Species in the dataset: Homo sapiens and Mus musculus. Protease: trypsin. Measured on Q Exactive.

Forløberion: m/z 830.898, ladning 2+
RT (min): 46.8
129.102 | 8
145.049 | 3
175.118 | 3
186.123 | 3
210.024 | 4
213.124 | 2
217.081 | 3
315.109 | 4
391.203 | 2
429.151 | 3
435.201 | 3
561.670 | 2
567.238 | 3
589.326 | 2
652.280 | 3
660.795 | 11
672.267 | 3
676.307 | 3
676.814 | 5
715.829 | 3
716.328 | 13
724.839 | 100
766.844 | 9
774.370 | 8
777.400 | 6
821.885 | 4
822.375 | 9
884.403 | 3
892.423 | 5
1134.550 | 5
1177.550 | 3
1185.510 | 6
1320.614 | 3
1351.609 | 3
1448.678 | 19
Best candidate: [Acetyl]-AVPGC[Carbamidomethyl]NKDSVRAGC[Carbamidomethyl]K (near certain, 99%)
Calculated mass: 1659.7821 Da
Intensity explained: 76%
Cleavages seen: 7 of 14
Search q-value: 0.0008
Species: Homo sapiens
Observed mass: 1659.781 Da
Stretches of unproven order: G4-C5, N6-K7, S9-R11, A12-K15
Peak labels: 129.102 (y1-H2O), 213.124 (b2), 315.109 (internal PGC[Carbamidomethyl]), 429.151 (internal PGC[Carbamidomethyl]N), 435.201 (y4), 676.307 (y12++), 676.814 (y12++ isotope), 715.829 (y13-H2O++), 716.328 (y13-NH3++), 724.839 (y13++), 774.370 (y14++), 777.400 (y7), 821.885 (precursor-H2O++), 822.375 (precursor-NH3++), 884.403 (b8), 892.423 (y8), 1134.550 (y10), 1351.609 (y12), 1448.678 (y13)